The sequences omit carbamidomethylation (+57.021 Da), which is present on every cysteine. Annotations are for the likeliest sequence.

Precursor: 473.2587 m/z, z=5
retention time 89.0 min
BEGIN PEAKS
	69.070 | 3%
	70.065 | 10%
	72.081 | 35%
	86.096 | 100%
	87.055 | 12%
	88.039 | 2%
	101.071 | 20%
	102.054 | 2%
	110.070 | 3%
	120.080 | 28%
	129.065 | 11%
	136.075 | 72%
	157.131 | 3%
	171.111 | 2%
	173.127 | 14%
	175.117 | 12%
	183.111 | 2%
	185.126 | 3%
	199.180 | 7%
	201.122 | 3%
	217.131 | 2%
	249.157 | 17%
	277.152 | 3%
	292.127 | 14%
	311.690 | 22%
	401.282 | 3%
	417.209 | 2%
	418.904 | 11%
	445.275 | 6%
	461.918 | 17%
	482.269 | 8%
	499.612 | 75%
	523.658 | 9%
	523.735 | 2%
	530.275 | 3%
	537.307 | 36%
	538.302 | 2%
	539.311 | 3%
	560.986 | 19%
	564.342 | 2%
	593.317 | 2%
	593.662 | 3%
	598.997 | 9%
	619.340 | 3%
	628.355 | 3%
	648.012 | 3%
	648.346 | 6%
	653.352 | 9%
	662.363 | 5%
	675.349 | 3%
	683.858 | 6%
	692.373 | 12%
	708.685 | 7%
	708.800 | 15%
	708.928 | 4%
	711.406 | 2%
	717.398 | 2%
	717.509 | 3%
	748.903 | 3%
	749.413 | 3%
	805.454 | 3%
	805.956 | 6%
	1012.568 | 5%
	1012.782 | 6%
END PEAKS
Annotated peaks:
m/z 175.117: y1 +R
m/z 311.690: y4 2+ +YRK
m/z 418.904: y9 3+
m/z 692.373: y10 2+ +E
m/z 461.918: y10 3+
m/z 499.612: y11 3+ +I
m/z 805.454: y12 2+ +L
m/z 537.307: y12 3+
m/z 560.986: y13 3+ +A
m/z 598.997: y14 3+ +N
m/z 653.352: y15 3+ +Y
m/z 129.065: b2 +GA
m/z 292.127: b3 +Y
m/z 619.340: y9-NH3 2+
m/z 683.858: y10-NH3 2+
m/z 101.071: a2
m/z 157.131: int. AL-CO
m/z 185.126: int. AL
m/z 249.157: int. YI-CO
m/z 277.152: int. YI
m/z 86.096: imm(L/I)
m/z 87.055: imm(N)
m/z 102.054: imm(E)
m/z 120.080: imm(F)
m/z 136.075: imm(Y)
Putative peptide: GAYIYNALIEFIRSEYRKR (confident)
Precursor error: -0.9 ppm; Matched intensity: 72%; Organism: Homo sapiens; Observed mass: 2361.257 Da

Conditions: Source species: Homo sapiens. Sample details: strain: U2OS; material: cells; method: SILAC labelling, Q Exactive. Cleaved with trypsin. For these spectra the fragmentation method was HCD.